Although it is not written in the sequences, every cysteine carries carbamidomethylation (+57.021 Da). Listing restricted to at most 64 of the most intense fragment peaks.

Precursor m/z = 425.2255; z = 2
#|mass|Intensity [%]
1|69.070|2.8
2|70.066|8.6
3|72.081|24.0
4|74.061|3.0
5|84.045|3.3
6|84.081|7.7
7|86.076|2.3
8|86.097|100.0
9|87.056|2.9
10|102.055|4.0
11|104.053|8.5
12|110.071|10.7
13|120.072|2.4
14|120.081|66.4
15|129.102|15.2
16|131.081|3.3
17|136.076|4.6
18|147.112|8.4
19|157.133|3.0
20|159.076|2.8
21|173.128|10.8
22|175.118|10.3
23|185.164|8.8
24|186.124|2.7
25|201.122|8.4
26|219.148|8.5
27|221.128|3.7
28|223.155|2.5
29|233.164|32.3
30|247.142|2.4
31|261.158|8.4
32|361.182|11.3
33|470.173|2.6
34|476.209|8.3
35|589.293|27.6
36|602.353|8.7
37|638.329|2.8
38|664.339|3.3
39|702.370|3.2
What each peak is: 175.118 [y1] | 361.182 [y3] | 476.209 [y4] | 589.293 [y5] | 702.370 [y6] | 261.158 [b2] | 233.164 [a2] | 84.045 [imm E-H2O] | 86.097 [imm L/I] | 102.055 [imm E] | 120.081 [imm F]
Interpretation: FLLDGER
Assignment confidence: 0.98
Alternatives: none
Modifications: none
Monoisotopic mass: 848.4392 Da
Mass error: -3.3 ppm
Bonds covered: 5 of 6
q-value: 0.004
Observed mass: 848.436 Da

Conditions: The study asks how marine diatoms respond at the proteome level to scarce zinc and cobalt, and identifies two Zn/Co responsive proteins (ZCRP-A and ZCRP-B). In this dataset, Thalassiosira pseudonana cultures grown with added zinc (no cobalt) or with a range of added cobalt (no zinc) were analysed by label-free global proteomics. The sample: organism: Thalassiosira pseudonana; strain: CCMP1335; material: whole cells; treatment: zinc added (no cobalt); time: log phase; medium: EDTA-buffered trace metal seawater medium. The digesting enzyme was trypsin. Which instrument? Q Exactive.